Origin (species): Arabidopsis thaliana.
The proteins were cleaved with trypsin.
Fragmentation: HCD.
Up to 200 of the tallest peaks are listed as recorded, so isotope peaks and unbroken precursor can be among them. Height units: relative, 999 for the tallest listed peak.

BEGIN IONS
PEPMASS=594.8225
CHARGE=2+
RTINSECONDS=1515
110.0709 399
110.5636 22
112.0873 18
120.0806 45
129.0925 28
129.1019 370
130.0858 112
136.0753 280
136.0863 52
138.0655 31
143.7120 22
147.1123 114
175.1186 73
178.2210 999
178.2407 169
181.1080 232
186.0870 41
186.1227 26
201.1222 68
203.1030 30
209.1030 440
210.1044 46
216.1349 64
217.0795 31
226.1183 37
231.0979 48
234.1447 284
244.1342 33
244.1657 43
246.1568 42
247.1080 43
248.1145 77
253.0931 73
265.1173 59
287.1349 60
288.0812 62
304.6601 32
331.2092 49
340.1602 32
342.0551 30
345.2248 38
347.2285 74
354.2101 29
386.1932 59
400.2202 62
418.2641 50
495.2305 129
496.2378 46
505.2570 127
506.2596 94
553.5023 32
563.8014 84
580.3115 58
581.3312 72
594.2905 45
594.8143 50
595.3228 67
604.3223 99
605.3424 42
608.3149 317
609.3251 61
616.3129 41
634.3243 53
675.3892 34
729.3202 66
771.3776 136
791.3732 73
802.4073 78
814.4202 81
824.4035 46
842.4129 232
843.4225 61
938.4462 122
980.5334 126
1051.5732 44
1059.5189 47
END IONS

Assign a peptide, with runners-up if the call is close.
HATGQIYAISK
Confidence: 99%

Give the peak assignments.
209.1030	b(2)
110.0709	Imm-H
129.1019	y(1)-H2O
608.3149	b(6)
234.1447	y(2)
136.0753	Imm-Y
181.1080	a(2)
842.4129	b(8)
771.3776	b(7)
495.2305	b(5)
980.5334	y(9)
147.1123	y(1)
130.0858	y(1)-NH3
814.4202	a(8)
347.2285	y(3)
581.3312	y(5)
201.1222	int(IS)
216.1349	y(2)-H2O
400.2202	int(TGQI)
843.4225	b(8) M+1
287.1349	int(TGQ)
386.1932	b(7)++
418.2641	y(4)
210.1044	b(2) M+1
824.4035	b(8)-H2O
496.2378	b(5) M+1
1051.5732	y(10)
186.0870	int(GQ)
304.6601	b(6)++

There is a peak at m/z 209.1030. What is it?
m/z 209.1030 represents b(2), namely the first 2 residues (HA), charge 1+.